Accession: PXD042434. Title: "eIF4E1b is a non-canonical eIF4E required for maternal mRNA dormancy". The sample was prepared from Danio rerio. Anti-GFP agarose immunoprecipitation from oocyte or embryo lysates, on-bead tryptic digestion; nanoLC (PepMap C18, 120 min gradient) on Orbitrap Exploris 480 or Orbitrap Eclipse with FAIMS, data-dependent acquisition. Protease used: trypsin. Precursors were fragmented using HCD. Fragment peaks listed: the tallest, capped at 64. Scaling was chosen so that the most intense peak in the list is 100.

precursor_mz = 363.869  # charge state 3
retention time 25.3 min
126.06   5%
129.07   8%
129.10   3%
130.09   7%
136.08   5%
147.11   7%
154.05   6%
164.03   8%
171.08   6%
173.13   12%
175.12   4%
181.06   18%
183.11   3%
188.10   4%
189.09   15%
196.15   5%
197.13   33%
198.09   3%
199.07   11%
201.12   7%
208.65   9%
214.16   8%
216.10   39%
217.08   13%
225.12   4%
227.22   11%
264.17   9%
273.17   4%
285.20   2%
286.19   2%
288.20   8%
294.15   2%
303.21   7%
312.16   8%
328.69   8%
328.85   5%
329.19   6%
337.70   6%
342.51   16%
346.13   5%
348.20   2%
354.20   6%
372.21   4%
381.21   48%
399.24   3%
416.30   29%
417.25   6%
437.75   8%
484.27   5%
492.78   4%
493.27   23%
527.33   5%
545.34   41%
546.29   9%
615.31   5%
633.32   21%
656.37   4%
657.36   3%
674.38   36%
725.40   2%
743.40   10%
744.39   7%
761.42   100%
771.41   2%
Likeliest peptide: SQISEELRK, 99%
Mods: none; Chemical formula: C45H80N14O17; Bonds covered: 7 of 8; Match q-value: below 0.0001; Protein: Ataxin 2-like (atxn2l, F1QA42); Protein positions: 516-524; Residues the ladder does not order: S1-Q2
Matched peaks: 147.11 = y1 +K | 303.21 = y2 +R | 416.30 = y3 +L | 208.65 = y3++ | 545.34 = y4 +E | 273.17 = y4++ | 674.38 = y5 +E | 337.70 = y5++ | 761.42 = y6 +S | 381.21 = y6++ | 437.75 = y7++ +I | 216.10 = b2 +SQ | 129.10 = y1-H2O | 130.09 = y1-NH3 | 285.20 = y2-H2O | 286.19 = y2-NH3 | 527.33 = y4-H2O | 264.17 = y4-H2O++ | 656.37 = y5-H2O | 657.36 = y5-NH3 | 328.69 = y5-H2O++ | 743.40 = y6-H2O | 744.39 = y6-NH3 | 372.21 = y6-H2O++ | 492.78 = y8-H2O++ | 493.27 = y8-NH3++ | 198.09 = b2-H2O | 199.07 = b2-NH3 | 312.16 = b3-NH3 | 188.10 = a2 | 173.13 = int IS-CO | 183.11 = int IS-H2O | 189.09 = int SE-CO | 201.12 = int IS | 217.08 = int SE | 346.13 = int SEE | 399.24 = int ELR